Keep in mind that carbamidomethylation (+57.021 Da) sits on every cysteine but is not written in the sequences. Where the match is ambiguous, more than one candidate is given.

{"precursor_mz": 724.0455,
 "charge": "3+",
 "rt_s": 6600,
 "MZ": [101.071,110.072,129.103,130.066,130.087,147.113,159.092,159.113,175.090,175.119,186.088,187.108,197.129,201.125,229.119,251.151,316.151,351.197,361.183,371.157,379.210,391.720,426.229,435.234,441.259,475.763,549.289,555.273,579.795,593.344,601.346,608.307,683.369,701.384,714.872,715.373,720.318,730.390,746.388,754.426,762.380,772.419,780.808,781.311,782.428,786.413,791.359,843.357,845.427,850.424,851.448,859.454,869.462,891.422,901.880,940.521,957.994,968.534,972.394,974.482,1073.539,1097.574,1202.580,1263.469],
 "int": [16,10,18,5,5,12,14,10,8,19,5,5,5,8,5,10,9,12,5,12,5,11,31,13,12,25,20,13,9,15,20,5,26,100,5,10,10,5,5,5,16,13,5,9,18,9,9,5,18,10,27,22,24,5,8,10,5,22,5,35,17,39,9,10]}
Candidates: {"RGQVGGQVSVEVDSAPGTDLAK": "very strong, 99%"}
Monoisotopic mass: 2169.1026 Da
Precursor error: +5.6 ppm
Matched intensity: 61%
Backbone bonds with an ion: 10 of 21
Protein match: Keratin, type I cytoskeletal 19 (KRT19, P08727)
Residues: 226-247
Species: Homo sapiens
Order taken from the database: R1-V4, G5-V8, P16-A21
Fragment annotation: 701.384 is y7 | 1097.574 is b11 | 974.482 is y10 | 426.229 is b9-H2O++ | 851.448 is b9-H2O | 475.763 is b10-H2O++ | 869.462 is b9 | 968.534 is b10 | 859.454 is y9 | 549.289 is b11++ | 782.428 is b8 | 129.103 is y1-H2O | 1073.539 is y11 | 101.071 is imm. Q | 772.419 is y8 | 435.234 is b9++ | 351.197 is y7++ | 371.157 is int. DSAP | 147.113 is y1 | 441.259 is b4 | 391.720 is b8++ | 159.113 is int. VS-CO | 316.151 is int. SVE | 201.125 is y2-NH3 | 130.087 is y1-NH3 | 187.108 is int. VS | 186.088 is int. GQ | 229.119 is int. VE

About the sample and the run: Derived from Homo sapiens. Sample conditions: material: cell line; strain: OVCA433. The method of fragmentation was HCD.